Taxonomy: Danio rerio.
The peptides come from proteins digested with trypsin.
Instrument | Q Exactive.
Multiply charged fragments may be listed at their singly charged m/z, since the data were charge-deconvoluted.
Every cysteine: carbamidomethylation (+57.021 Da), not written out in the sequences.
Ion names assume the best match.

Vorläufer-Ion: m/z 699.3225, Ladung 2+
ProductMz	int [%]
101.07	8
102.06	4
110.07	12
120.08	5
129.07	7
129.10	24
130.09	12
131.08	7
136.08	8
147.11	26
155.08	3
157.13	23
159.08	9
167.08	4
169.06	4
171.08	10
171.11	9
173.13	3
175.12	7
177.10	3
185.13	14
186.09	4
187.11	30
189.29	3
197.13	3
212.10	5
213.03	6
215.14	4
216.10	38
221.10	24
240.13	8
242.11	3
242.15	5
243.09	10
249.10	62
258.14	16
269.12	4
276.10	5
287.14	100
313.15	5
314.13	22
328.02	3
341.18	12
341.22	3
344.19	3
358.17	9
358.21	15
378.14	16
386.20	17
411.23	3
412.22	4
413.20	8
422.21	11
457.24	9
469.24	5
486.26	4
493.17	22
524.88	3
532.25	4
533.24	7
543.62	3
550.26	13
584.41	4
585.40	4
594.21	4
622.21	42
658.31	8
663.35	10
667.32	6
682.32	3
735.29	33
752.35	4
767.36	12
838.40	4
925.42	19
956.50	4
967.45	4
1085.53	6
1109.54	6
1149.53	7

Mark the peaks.
249.10 (b2+), 622.21 (b5+), 735.29 (b6+), 147.11 (y1+), 221.10 (a2+), 129.10 (y1-H2O+), 493.17 (b4+), 258.14 (y2-NH3+), 378.14 (b3+), 358.21 (y3-CH4SO+), 550.26 (y4+), 130.09 (y1-NH3+), 110.07 (H immonium), 422.21 (y3+), 663.35 (y5+), 101.07 (Q immonium), 533.24 (y4-NH3+), 1149.53 (y9+), 667.32 (precursor-CH4SO++), 532.25 (y4-H2O+), 956.50 (y8-CH4SO+), 102.06 (E immonium), 594.21 (a5+)

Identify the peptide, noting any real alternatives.
- (-17.03)-QHEDELIQM(+15.99)QK [very strong, 99%]

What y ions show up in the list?
y1, y3, y4, y5 and y9.

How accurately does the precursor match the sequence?
The m/z should be 699.3219 in theory, so the error is +0.8 ppm.

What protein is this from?
Tropomyosin alpha-1 chain (tpm3, A0A8M2B602), residues 38 to 48.